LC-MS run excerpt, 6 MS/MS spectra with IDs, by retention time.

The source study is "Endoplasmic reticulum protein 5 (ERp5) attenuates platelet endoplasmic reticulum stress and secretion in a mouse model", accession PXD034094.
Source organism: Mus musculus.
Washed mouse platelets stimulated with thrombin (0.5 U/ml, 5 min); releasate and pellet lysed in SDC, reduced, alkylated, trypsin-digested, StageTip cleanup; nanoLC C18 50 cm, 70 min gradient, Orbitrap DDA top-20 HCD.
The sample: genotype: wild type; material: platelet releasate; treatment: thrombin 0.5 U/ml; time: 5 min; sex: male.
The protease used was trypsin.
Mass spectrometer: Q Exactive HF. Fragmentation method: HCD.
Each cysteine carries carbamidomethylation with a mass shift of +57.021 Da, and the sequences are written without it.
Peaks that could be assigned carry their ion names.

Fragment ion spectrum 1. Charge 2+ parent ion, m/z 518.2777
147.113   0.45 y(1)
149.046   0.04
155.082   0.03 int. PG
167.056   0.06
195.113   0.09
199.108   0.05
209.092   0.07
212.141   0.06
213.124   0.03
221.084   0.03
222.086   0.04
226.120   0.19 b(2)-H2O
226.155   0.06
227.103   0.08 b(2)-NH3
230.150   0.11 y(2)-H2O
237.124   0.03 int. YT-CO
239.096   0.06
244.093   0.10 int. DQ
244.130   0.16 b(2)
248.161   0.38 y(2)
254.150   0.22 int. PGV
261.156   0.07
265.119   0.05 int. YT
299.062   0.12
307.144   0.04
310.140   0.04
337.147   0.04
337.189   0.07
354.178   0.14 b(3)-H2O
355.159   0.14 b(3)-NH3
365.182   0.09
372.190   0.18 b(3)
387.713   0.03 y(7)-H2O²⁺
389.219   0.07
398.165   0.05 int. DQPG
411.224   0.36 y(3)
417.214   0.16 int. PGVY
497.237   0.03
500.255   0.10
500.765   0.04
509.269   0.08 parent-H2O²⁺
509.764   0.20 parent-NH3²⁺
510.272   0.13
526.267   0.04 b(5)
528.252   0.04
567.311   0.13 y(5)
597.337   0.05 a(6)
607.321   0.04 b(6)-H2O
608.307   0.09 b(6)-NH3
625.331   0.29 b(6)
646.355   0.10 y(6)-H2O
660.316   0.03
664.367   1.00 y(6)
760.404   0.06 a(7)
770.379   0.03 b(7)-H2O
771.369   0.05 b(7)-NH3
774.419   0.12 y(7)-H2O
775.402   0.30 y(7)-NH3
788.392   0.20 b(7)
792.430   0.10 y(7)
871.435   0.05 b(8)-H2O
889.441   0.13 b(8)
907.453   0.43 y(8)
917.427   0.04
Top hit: KDQPGVYTK [0.99]

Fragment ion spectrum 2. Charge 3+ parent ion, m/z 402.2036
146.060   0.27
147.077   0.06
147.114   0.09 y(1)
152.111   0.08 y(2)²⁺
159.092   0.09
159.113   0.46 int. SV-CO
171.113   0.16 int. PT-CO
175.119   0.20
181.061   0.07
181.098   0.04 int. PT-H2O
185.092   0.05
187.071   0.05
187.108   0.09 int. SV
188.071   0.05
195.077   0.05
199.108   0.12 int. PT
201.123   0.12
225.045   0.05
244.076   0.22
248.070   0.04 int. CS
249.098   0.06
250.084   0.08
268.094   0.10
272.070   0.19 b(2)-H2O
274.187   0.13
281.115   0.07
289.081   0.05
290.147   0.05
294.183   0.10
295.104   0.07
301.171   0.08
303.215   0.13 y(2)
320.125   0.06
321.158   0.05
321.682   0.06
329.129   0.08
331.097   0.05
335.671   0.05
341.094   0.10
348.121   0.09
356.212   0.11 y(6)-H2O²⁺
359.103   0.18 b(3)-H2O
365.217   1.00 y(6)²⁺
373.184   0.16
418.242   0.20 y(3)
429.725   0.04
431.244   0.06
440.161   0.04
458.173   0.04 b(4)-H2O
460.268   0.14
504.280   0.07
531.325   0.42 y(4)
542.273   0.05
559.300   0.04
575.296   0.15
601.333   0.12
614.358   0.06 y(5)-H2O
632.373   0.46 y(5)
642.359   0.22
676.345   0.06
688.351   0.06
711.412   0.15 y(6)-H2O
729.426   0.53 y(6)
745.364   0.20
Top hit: ECSVPTLDRK [0.99]

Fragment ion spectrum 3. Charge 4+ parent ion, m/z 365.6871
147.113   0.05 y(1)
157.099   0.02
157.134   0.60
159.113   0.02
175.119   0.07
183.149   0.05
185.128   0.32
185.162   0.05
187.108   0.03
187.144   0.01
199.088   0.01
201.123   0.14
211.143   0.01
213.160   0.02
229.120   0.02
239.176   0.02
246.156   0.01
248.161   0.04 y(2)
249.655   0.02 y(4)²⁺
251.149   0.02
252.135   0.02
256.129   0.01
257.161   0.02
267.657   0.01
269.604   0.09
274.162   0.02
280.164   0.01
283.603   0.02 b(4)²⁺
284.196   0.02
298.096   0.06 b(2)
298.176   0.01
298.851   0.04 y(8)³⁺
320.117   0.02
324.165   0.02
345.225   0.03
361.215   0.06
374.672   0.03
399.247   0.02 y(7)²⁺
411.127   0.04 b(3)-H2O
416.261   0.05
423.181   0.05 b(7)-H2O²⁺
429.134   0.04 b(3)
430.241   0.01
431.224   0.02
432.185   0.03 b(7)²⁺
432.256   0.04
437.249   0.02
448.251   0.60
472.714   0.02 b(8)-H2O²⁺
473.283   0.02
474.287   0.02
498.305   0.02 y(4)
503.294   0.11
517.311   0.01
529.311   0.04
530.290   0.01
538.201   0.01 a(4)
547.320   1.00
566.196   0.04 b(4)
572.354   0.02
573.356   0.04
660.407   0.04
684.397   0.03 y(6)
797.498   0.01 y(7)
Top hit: HCMHPLSVHLTK [0.90]

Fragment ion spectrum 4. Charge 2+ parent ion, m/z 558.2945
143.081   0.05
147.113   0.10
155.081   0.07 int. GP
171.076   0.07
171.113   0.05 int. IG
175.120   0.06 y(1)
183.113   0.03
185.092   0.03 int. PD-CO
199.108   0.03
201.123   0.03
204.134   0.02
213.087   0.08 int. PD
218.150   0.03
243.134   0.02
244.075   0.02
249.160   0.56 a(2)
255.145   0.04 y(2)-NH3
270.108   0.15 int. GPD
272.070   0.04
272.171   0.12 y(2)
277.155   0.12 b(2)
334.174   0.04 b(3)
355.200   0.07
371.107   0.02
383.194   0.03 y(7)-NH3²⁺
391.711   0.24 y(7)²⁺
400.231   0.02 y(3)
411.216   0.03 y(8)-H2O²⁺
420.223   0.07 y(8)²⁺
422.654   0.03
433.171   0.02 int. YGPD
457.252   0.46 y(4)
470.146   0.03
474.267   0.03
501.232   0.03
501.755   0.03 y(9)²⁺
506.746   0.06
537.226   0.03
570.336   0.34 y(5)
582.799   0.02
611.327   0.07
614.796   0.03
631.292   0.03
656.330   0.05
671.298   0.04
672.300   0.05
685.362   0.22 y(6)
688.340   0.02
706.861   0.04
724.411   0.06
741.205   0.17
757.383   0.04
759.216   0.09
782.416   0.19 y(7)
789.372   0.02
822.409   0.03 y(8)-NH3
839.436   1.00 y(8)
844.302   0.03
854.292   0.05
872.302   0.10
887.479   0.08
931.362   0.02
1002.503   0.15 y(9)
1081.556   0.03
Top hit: LYGPDIGQPR [0.99]

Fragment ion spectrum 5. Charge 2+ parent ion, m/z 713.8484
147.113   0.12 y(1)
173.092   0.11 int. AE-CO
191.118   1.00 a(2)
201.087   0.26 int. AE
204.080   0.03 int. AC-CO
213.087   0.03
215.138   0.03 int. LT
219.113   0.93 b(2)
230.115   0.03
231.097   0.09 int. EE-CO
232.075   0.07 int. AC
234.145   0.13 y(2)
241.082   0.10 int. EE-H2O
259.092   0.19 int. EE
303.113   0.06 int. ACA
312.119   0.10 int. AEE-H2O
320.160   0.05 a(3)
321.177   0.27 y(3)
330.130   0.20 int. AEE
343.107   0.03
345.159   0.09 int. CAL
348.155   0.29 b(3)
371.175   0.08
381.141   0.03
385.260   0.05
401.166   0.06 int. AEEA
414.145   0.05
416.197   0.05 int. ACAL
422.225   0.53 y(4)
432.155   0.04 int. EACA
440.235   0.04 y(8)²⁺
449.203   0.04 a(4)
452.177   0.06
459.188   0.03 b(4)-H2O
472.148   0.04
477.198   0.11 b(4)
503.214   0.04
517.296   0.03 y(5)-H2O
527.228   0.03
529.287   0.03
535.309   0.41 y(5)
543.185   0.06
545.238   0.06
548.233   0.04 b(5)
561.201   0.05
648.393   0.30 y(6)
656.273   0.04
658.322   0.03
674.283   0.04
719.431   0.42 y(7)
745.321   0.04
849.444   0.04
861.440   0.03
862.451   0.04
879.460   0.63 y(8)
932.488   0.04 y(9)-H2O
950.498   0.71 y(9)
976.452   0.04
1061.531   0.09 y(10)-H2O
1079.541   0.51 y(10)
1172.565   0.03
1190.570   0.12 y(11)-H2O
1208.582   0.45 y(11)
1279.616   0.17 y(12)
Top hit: FAEEACALLTSSK [0.99]

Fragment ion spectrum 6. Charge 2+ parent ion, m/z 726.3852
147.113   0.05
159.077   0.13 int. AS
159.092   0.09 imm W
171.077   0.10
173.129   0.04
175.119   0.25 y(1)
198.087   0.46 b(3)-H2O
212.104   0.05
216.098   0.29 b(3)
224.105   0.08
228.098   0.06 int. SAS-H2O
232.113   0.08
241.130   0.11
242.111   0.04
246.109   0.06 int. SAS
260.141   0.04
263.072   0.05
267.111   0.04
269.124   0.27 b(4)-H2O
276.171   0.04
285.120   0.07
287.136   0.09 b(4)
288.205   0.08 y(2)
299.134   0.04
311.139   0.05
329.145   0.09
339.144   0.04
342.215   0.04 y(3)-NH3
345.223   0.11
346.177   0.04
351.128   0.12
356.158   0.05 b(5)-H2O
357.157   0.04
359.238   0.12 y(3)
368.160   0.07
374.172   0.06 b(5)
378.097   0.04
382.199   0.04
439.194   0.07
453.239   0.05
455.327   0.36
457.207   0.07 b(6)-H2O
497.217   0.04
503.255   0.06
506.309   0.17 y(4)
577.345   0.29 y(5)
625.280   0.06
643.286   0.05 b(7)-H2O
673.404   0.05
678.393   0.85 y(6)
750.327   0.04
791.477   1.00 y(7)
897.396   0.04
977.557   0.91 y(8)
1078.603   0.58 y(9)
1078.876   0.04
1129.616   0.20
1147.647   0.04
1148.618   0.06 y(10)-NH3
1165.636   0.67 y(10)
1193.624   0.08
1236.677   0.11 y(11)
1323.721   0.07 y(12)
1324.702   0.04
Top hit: GASASTWLTAFALR [0.99]